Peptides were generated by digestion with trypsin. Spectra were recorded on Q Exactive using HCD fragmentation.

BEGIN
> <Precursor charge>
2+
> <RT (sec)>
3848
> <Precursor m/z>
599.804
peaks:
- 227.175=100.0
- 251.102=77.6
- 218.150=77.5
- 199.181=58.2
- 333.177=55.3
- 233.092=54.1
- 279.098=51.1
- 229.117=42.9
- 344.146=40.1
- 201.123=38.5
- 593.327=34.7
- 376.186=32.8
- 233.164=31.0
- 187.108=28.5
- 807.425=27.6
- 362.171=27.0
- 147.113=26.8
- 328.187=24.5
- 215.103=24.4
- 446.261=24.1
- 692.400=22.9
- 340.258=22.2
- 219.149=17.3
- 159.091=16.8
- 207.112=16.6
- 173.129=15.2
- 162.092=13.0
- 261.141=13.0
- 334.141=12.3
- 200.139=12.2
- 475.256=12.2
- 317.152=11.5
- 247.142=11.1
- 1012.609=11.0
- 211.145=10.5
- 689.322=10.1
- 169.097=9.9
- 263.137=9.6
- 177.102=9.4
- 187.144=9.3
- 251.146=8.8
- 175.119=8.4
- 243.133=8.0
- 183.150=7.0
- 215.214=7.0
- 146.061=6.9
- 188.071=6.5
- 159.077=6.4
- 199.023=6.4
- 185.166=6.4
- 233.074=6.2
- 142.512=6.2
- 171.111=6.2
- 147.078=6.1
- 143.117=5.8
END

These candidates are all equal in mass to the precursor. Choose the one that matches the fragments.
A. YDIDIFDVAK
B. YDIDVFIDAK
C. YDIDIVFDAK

Answer: B (YDIDVFIDAK).

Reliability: near certain
Peaks accounted for: 147.113 -> y1; 200.139 -> y2-H2O; 201.123 -> y2-NH3; 218.150 -> y2; 251.102 -> a2; 279.098 -> b2; 328.187 -> internal IDV; 333.177 -> y3; 344.146 -> internal DID; 362.171 -> internal DVF; 376.186 -> internal FID; 446.261 -> y4; 475.256 -> internal IDVF; 593.327 -> y5; 692.400 -> y6; 807.425 -> y7